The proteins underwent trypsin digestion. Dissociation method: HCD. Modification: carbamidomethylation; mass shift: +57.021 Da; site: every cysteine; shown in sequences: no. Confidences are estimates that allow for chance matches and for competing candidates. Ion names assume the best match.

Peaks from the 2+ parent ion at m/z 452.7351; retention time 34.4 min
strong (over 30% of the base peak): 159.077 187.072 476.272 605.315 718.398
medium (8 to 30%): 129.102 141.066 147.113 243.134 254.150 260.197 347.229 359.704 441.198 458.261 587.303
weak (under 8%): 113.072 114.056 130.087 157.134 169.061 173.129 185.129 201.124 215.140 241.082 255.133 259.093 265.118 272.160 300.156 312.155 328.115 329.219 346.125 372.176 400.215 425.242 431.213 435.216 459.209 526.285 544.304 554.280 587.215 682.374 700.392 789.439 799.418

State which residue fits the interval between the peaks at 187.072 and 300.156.
A residue mass of 113.084, that of leucine or isoleucine (L/I), matches the observed gap of 113.084.

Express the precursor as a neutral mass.
903.456 Da, where the mass equals 2 times (m/z − 1.00728).

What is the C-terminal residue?
K, lysine.

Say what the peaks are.
ion	m/z
y1-H2O	129.10
y1-NH3	130.09
y1	147.11
AL-CO internal	157.13
a2	159.08
b2-H2O	169.06
SL-CO internal	173.13
AL internal	185.13
b2	187.07
SL internal	201.12
LE-CO internal	215.14
EE-H2O internal	241.08
LE internal	243.13
EE internal	259.09
y2	260.20
a3	272.16
b3	300.16
EES-H2O internal	328.12
y3-H2O	329.22
EES internal	346.13
y3	347.23
y6 2+	359.70
LEE internal	372.18
y4-H2O	458.26
LEES internal	459.21
y4	476.27
y5-H2O	587.30
y5	605.32
y6-H2O	700.39
y6	718.40
y7	789.44

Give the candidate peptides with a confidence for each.
- DALEESLK (confident, 99%)

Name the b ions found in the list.
b2 and b3.

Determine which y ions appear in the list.
y1, y2, y3, y4, y5, y6 and y7.

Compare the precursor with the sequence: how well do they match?
The deviation from the calculated m/z of 452.7347 is +0.8 ppm.